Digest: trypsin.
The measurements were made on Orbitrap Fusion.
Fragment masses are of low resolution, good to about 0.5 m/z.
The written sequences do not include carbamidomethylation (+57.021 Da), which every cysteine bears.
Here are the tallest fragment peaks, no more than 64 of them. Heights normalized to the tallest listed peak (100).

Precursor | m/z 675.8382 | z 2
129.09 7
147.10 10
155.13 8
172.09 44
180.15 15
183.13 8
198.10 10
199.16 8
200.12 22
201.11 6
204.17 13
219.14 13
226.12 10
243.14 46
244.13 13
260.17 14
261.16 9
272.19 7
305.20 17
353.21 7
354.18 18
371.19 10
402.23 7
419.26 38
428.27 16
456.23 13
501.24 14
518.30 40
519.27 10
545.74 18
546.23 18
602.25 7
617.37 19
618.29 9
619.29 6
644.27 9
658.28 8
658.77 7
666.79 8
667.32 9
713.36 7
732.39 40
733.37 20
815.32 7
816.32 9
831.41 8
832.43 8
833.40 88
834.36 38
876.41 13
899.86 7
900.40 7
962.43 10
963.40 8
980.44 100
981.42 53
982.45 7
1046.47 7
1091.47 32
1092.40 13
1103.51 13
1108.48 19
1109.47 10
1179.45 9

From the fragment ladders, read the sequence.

Since the precursor at m/z 675.8382 has charge 2+, its neutral mass is 1349.662 Da.

Reading the y ions from the C-terminus, with water plus a proton (19.018) as the start:
y1 147.10: +128.08 = K/Q
y2 204.17: +57.07 = G
y3 305.20: +101.03 = T
y4 419.26: +114.06 = N
y5 518.30: +99.04 = V
y6 617.37: +99.07 = V
y7 732.39: +115.02 = D
y9 980.44: +248.05 = possibly F + T, or M(+15.99) + T (order not shown)
y10 1108.48: +128.04 = K/Q
How far from the last y ion to MH+? 242.19 = possibly E + L/I, or K/Q + N (order not shown)

b series (read from the N-terminus; start 1.007, a proton):
b2 172.09: +171.08 = possibly G + N (order not shown)
b3 243.14: +71.05 = A
b4 371.19: +128.05 = K/Q
b6 619.29: +248.10 = possibly F + T, or M(+15.99) + T (order not shown)
b? 1046.47: +427.18 = an unassigned stretch
Final b -> MH+ less water: 286.19 = an unassigned stretch

Sequence with mass gaps: <171.08>A(K/Q)<248.10>DVVNTG(K/Q).

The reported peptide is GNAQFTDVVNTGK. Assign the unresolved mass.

The gap of 171.08 is GN, calculated 171.064.
The gap of 248.10 is FT, calculated 248.116.
Whole peptide: calculated 1349.658 Da, measured 1349.662.

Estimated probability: 99%
Assignments:
129.09	y1-H2O
147.10	y1
155.13	b2-NH3
172.09	b2
204.17	y2
226.12	b3-NH3
243.14	b3
305.20	y3
353.21	b4-H2O
354.18	b4-NH3
371.19	b4
402.23	y4-NH3
419.26	y4
501.24	b5-NH3 or y5-NH3
518.30	y5
519.27	y5 iso1
602.25	b6-NH3
617.37	y6
618.29	y6 iso1
619.29	b6
666.79	prec-H2O++
732.39	y7
733.37	y7 iso1
816.32	b8-NH3
833.40	y8 or b8
980.44	y9
981.42	y9 iso1
1046.47	b10
1108.48	y10
1109.47	y10 iso1